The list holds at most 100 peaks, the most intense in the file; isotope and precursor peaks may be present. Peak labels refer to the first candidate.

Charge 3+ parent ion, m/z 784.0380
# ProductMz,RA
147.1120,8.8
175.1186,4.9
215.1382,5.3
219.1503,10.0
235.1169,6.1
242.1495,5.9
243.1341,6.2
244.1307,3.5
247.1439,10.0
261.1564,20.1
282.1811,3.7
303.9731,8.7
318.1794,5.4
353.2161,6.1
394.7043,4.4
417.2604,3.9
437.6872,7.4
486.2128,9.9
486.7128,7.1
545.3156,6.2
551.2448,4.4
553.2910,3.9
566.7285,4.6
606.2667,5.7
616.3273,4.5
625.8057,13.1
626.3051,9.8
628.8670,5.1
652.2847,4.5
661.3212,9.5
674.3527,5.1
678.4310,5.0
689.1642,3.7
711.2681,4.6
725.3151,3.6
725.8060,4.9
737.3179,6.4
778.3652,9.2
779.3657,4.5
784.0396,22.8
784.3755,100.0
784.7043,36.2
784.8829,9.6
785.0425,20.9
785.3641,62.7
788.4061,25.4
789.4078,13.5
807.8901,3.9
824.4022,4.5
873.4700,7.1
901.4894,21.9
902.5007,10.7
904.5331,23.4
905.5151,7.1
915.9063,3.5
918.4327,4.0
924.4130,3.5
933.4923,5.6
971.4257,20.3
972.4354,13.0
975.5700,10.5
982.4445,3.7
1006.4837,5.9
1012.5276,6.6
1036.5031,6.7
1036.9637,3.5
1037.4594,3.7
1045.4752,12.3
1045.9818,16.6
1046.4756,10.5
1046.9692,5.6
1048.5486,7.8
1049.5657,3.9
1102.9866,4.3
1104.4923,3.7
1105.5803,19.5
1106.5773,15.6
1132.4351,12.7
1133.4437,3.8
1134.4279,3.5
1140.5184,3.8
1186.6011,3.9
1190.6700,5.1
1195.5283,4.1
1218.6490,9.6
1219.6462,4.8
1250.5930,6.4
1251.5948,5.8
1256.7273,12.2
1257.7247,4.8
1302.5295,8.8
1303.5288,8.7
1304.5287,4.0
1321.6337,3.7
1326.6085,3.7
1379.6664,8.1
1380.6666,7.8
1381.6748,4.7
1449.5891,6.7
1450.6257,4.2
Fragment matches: no ion series assigned
What it could be: none found
Observed mass: 2349.092 Da

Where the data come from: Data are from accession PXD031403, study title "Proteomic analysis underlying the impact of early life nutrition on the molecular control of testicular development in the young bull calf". This sample is of Bos taurus origin. Sample details: material: testes parenchyma. Proteolytic enzyme: trypsin. Setup: Q Exactive, HCD.